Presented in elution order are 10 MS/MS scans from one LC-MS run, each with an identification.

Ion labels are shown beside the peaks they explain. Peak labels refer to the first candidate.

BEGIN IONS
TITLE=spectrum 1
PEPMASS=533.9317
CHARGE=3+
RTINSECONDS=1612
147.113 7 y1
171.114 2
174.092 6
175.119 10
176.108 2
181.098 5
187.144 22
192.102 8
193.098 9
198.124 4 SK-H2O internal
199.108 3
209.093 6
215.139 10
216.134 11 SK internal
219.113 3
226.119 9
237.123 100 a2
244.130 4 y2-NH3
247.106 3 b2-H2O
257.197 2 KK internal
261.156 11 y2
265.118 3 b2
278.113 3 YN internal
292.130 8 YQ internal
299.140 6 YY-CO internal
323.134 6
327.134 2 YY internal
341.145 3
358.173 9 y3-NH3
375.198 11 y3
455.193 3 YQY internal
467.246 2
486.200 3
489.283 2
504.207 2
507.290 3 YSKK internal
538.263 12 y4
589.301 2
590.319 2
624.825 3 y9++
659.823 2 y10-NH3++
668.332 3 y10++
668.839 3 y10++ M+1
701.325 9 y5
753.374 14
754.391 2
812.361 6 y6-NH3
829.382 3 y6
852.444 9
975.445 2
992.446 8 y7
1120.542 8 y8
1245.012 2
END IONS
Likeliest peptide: TYSKKYQYYNNK
Est. probability: 99%

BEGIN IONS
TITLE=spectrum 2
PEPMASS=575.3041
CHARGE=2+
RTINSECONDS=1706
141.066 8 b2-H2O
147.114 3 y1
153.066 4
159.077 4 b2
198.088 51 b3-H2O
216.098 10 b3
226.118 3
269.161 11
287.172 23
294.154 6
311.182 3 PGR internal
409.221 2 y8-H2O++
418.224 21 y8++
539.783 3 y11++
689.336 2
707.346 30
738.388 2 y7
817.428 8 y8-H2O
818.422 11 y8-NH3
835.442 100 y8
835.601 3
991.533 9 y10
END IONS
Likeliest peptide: ASGVPGRFSGSK
Est. probability: 99%

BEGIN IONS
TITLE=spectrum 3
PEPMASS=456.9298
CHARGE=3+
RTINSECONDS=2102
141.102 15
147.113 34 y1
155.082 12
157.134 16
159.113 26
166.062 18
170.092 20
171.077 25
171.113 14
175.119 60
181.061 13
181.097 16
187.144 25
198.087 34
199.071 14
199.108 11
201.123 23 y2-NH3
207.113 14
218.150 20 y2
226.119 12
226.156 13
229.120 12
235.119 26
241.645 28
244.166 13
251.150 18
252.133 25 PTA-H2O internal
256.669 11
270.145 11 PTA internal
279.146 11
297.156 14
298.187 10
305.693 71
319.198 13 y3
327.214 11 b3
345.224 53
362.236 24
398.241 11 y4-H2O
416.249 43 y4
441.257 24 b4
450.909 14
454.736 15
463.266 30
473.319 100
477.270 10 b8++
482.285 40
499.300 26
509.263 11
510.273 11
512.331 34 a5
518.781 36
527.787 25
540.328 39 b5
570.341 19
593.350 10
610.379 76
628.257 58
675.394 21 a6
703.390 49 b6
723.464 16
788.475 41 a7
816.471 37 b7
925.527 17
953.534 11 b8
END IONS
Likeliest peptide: IRGNVYIHPTAK
Est. probability: 99%
Probably co-isolated: QSVESDIHGLRK (3+), giving 473.32 [y4], 610.38 [y5], 723.46 [y6], 925.53 [y8]

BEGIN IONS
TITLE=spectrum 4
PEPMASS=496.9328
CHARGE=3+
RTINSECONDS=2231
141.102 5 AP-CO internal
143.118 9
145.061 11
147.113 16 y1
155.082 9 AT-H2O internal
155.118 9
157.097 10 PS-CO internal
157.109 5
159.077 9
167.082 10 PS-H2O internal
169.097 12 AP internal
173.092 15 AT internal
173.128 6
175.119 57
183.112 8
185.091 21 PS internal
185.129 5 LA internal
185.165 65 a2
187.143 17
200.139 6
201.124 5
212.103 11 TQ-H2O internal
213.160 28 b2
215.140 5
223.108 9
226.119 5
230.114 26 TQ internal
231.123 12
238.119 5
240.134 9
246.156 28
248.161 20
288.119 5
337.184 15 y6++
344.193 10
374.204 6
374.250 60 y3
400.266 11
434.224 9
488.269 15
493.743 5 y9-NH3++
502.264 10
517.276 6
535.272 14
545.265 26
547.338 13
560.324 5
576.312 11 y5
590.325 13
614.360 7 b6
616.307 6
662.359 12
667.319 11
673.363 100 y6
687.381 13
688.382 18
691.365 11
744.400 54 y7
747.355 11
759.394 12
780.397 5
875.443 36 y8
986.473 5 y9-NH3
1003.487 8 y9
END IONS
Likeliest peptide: VLATTQMAPSDARK
Est. probability: 99%
Probably co-isolated: TSKGAGPLSPSIQSR (3+), giving 175.12 [y1], 374.20 [b4], 502.26 [b6], 590.33 [y5], 687.38 [y6]

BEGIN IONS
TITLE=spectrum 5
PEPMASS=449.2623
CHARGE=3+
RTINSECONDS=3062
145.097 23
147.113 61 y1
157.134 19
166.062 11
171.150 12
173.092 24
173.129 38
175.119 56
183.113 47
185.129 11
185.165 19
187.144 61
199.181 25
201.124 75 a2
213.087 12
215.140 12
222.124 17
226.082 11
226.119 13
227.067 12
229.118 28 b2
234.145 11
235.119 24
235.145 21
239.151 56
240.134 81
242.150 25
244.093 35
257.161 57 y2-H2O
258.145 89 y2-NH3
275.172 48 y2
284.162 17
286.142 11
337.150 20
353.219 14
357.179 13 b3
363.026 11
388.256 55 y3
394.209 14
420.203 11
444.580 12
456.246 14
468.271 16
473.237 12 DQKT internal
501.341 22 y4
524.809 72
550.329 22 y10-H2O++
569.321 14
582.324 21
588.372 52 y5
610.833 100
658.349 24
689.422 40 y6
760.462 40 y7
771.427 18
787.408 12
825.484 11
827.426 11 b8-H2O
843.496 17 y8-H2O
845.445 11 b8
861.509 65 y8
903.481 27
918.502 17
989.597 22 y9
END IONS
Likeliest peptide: LDQKTATSLLQK
Est. probability: 99%

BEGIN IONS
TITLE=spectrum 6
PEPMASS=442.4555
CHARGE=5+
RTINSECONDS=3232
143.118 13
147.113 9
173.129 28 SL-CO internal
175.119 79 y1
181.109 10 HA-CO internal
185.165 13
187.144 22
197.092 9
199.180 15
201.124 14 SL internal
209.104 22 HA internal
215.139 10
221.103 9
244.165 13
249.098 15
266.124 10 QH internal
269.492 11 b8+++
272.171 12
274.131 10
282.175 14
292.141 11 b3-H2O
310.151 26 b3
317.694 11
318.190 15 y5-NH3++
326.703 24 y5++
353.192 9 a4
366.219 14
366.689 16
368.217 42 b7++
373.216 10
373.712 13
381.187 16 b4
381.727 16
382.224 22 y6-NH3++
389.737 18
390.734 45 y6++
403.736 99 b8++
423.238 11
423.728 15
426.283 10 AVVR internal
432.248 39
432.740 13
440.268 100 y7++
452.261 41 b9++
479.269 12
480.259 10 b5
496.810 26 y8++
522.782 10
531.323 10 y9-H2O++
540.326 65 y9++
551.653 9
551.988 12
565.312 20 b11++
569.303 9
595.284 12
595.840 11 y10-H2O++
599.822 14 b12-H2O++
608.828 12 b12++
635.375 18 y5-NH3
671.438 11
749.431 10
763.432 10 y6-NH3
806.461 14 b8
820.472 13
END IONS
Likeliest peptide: ATHAVVRAPPESLVQHALRR
Est. probability: 99%

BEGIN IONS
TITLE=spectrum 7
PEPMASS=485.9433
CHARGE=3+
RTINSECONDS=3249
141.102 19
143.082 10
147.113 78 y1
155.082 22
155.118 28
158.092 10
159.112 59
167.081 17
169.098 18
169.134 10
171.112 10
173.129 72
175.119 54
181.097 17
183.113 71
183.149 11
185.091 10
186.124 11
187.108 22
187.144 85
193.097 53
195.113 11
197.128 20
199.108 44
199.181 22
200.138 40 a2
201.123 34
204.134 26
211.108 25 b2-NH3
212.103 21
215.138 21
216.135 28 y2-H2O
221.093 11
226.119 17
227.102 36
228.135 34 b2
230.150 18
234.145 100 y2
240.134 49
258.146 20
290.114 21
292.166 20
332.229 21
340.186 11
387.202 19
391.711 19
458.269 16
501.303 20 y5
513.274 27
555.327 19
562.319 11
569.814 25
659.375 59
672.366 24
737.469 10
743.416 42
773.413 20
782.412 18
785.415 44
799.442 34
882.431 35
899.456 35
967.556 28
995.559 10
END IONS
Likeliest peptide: LNTEVREIGPLSK
Est. probability: 90%

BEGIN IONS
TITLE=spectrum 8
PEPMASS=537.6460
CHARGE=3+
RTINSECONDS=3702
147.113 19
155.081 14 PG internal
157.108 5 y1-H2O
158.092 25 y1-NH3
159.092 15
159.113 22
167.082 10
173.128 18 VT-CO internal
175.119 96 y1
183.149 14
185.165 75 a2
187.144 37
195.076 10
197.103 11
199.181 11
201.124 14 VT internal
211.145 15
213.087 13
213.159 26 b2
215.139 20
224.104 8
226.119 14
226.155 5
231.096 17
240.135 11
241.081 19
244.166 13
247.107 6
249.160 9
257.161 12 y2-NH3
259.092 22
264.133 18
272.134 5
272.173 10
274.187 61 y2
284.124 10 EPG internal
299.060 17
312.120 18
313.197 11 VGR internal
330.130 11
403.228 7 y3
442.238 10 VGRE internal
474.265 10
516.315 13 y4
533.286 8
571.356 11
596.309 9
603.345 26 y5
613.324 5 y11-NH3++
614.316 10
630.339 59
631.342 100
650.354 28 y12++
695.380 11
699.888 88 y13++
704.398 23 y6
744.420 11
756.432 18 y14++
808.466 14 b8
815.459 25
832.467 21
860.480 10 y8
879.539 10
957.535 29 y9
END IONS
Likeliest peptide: VLVGREPGVTSIEVR
Est. probability: 99%

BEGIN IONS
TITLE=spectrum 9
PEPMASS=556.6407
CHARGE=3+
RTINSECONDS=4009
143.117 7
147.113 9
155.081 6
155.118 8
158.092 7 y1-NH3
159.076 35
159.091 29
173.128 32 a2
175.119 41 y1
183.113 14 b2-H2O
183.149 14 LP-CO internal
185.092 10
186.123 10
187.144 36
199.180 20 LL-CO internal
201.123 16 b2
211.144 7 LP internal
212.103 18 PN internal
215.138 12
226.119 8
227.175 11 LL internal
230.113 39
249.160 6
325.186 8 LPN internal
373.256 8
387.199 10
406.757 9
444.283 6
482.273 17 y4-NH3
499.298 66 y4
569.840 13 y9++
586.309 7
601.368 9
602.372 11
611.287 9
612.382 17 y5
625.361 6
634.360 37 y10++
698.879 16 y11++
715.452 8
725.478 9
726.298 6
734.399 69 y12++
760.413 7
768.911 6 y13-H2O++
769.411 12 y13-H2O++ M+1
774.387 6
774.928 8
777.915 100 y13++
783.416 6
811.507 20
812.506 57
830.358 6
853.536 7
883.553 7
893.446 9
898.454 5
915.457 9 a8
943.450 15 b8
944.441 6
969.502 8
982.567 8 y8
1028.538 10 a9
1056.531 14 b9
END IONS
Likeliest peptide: LSAEEREQLLPNLR
Est. probability: 99%
Probably co-isolated: TGAAPIIDVVR (2+), giving 159.08 [b2], 230.11 [b3], 373.26 [y3], 601.37 [y5], 811.51 [y7]

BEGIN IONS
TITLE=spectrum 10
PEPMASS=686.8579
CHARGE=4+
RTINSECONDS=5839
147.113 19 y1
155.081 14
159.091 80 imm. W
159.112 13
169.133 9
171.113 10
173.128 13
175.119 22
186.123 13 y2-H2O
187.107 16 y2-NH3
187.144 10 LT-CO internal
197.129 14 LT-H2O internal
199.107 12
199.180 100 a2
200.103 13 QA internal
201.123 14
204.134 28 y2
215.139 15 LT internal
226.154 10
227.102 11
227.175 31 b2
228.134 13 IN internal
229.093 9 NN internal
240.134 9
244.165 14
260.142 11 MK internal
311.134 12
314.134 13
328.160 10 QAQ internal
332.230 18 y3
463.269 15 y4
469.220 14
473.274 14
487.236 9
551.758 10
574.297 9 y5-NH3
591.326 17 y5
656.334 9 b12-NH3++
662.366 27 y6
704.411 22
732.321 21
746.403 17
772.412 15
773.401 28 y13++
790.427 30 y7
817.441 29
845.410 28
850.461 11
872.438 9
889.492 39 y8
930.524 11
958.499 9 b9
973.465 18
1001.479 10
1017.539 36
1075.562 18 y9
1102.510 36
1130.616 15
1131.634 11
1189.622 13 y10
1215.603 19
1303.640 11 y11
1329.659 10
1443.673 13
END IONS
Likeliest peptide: ILTGNSRTDLQEINNWVQAQMKGK
Est. probability: 99%
Probably co-isolated: SFRVTIPTDLIASNGEVLK (3+), giving 704.41 [b6], 746.40 [y7], 817.44 [y8], 930.52 [y9], 1017.54 [b9], 1130.62 [b10]

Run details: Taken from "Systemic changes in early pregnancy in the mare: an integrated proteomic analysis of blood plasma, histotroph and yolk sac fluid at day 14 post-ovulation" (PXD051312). The sample comes from Equus caballus. Plasma lysed in Na2CO3 with inhibitors, sonicated, urea/thiourea denatured, reduced (DTT), alkylated (iodoacetamide), Lys-C/trypsin digested, lipids precipitated with formic acid, desalted; processed in batches of 12; LC-MS/MS on Orbitrap (Exactive Plus / Exploris 480). Peptides were produced with trypsin as the protease. Method used for fragmentation: HCD.